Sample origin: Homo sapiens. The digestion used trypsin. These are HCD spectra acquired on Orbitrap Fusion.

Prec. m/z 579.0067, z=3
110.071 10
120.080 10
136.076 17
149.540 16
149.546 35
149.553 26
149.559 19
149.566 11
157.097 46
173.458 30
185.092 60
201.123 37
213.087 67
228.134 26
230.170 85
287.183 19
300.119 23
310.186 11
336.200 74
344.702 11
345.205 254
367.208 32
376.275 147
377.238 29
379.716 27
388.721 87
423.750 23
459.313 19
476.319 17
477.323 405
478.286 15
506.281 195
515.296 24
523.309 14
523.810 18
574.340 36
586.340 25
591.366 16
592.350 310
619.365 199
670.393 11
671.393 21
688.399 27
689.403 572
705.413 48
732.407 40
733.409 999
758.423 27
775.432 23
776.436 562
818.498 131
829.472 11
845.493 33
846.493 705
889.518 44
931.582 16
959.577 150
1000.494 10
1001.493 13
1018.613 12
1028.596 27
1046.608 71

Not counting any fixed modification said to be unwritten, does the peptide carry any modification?
Yes, the peptide has a TMT 6/10/11-plex tag on the N-terminus and a TMT 6/10/11-plex tag on K11.

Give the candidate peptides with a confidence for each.
1) (+229.16)-FEINLISPDTK(+229.16) 99%

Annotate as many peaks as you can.
mz,ion
120.080,immonium F
157.097,int(SP-CO)
185.092,int(SP)
201.123,int(IS)
213.087,int(PD)
228.134,int(IN)
230.170,intact tag
300.119,int(SPD)
336.200,y4-H2O(2+)
345.205,y4(2+)
376.275,y1
377.238,b1
379.716,y5-H2O(2+)
388.721,y5(2+)
459.313,y2-H2O
477.323,y2
478.286,a2
506.281,b2
574.340,y3-H2O
591.366,a3
592.350,y3
619.365,b3
671.393,y4-H2O
689.403,y4
705.413,a4
733.409,b4
758.423,y5-H2O
776.436,y5
818.498,a5
829.472,b5-NH3
846.493,b5
889.518,y6
931.582,a6
959.577,b6
1018.613,a7
1028.596,b7-H2O
1046.608,b7

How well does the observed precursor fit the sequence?
Error in ppm: +0.8 (calculated m/z 579.0063).

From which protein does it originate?
TBC1 domain family member 4 (TBC1D4, O60343), residues 364 to 374.

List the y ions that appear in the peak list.
y1, y2, y3, y4, y5 and y6.

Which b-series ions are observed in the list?
b1, b2, b3, b4, b5, b6 and b7.